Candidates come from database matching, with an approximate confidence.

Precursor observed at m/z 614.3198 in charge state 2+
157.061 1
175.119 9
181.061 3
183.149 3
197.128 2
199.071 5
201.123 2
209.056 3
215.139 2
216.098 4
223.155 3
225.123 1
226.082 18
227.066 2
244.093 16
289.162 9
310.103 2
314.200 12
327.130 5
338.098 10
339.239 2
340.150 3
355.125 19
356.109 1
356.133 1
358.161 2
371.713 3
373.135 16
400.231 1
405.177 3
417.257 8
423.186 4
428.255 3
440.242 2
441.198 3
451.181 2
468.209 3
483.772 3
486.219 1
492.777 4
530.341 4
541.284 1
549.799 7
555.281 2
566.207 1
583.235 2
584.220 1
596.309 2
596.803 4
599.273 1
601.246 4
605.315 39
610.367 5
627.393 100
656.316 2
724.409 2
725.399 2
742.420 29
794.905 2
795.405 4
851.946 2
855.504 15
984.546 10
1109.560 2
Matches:
  ENELDPLKNR: 99%
Modified residues: none; Calculated monoisotopic mass: 1226.6255 Da; Share of listed intensity explained: 82%; Measured neutral mass: 1226.625 Da
Fragment assignments:
627.393 → y_5
605.315 → prec-H2O++
742.420 → y_6
355.125 → b_3-H2O
226.082 → b_2-H2O
373.135 → b_3
244.093 → b_2
855.504 → y_7
314.200 → y_5++
984.546 → y_8
175.119 → y_1
289.162 → y_2
417.257 → y_3
549.799 → y_9++
610.367 → y_5-NH3
492.777 → y_8++
601.246 → b_5
216.098 → a_2
530.341 → y_4
483.772 → y_8-H2O++
468.209 → b_4-H2O
428.255 → y_7++
371.713 → y_6++
340.150 → internal-ELD-H2O
583.235 → b_5-H2O
227.066 → b_2-NH3
339.239 → internal-PLK
725.399 → y_6-NH3
358.161 → internal-ELD
724.409 → y_6-H2O
584.220 → b_5-NH3
541.284 → y_9-NH3++
356.109 → b_3-NH3
486.219 → b_4
400.231 → y_3-NH3

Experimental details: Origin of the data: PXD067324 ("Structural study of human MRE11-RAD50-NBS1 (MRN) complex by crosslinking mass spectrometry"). Biological source: Homo sapiens. Recorded for this sample: material: purified recombinant MRN complex with ATM and DNA; strain: Expi293F (expression host); treatment: BS3 crosslinking with 80 bp dsDNA, ATP and ATM; extract: in-gel trypsin digest. Digestion: trypsin. MS instrument: Orbitrap Exploris 480. The software merged each recognised isotope cluster into one peak at charge 1.